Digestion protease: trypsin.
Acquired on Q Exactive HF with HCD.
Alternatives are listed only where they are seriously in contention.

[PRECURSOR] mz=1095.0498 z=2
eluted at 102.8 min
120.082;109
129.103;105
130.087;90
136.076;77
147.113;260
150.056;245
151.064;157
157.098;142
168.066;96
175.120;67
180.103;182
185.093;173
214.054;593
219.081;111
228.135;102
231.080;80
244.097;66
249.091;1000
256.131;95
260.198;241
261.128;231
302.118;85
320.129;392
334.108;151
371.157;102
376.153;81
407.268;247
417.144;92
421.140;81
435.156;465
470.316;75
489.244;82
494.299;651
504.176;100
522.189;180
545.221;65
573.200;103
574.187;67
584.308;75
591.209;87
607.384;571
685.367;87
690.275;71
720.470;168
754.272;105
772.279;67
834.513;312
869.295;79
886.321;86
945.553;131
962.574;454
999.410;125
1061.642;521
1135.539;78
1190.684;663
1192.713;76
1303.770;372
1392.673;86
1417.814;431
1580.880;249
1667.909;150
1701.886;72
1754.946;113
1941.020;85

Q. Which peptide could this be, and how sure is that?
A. TM(ox)ADSSYNLEVQNILSFLK
ID confidence: near certain, 99%

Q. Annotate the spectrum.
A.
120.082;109 [immonium F]
129.103;105 [y1-H2O]
130.087;90 [y1-NH3]
136.076;77 [immonium Y]
147.113;260 [y1]
150.056;245 [unassigned]
151.064;157 [unassigned]
157.098;142 [unassigned]
168.066;96 [unassigned]
175.120;67 [unassigned]
180.103;182 [unassigned]
185.093;173 [b2-CH4SO]
214.054;593 [unassigned]
219.081;111 [int M(ox)A]
228.135;102 [int NL]
231.080;80 [b2-H2O]
244.097;66 [unassigned]
249.091;1000 [b2]
256.131;95 [b3-CH4SO]
260.198;241 [y2]
261.128;231 [unassigned]
302.118;85 [b3-H2O]
320.129;392 [b3]
334.108;151 [int M(ox)AD]
371.157;102 [b4-CH4SO]
376.153;81 [unassigned]
407.268;247 [y3]
417.144;92 [b4-H2O]
421.140;81 [int M(ox)ADS]
435.156;465 [b4]
470.316;75 [unassigned]
489.244;82 [unassigned]
494.299;651 [y4]
504.176;100 [b5-H2O]
522.189;180 [b5]
545.221;65 [b6-CH4SO]
573.200;103 [unassigned]
574.187;67 [unassigned]
584.308;75 [unassigned]
591.209;87 [b6-H2O]
607.384;571 [y5]
685.367;87 [unassigned]
690.275;71 [unassigned]
720.470;168 [y6]
754.272;105 [b7-H2O]
772.279;67 [b7]
834.513;312 [y7]
869.295;79 [b8-NH3]
886.321;86 [b8]
945.553;131 [y8-NH3]
962.574;454 [y8]
999.410;125 [b9]
1061.642;521 [y9]
1135.539;78 [unassigned]
1190.684;663 [y10]
1192.713;76 [unassigned]
1303.770;372 [y11]
1392.673;86 [unassigned]
1417.814;431 [y12]
1580.880;249 [y13]
1667.909;150 [y14]
1701.886;72 [unassigned]
1754.946;113 [y15]
1941.020;85 [y17]

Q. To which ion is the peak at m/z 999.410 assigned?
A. Ion b9 is the peak at m/z 999.410: the first 9 residues (TMADSSYNL), charge 1+.

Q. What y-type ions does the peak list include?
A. y1, y2, y3, y4, y5, y6, y7, y8, y9, y10, y11, y12, y13, y14, y15 and y17.